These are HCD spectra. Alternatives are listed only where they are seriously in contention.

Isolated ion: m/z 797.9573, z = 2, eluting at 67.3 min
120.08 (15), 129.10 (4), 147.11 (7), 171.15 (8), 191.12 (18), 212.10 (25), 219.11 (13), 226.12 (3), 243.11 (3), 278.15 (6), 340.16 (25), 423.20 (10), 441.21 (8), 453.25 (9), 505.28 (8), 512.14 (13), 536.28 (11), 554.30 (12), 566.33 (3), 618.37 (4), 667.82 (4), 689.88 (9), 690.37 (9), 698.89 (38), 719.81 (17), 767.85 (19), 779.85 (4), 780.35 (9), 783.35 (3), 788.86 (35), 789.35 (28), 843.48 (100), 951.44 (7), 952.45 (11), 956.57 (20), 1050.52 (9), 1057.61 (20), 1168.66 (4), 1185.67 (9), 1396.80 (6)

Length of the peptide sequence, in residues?
A total of 14 residues.

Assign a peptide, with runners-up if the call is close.
VVPNQTLPQLNIMK
ID confidence: near certain

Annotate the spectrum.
{"843.48": "y7", "698.89": "y12²⁺", "340.16": "internal-PNQ", "212.10": "internal-PN", "1057.61": "y9", "956.57": "y8", "554.30": "internal-PNQTL", "453.25": "internal-PQLN", "690.37": "y12-NH3²⁺", "1185.67": "y10", "689.88": "y12-H2O²⁺", "441.21": "internal-PNQT", "505.28": "y4", "171.15": "a2", "147.11": "y1", "278.15": "y2", "129.10": "y1-H2O", "618.37": "y5", "243.11": "internal-NQ", "566.33": "internal-PQLNI", "226.12": "internal-PQ"}

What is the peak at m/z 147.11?
The ion y1 gives the peak at m/z 147.11; it corresponds to the last residue (K), charge 1+.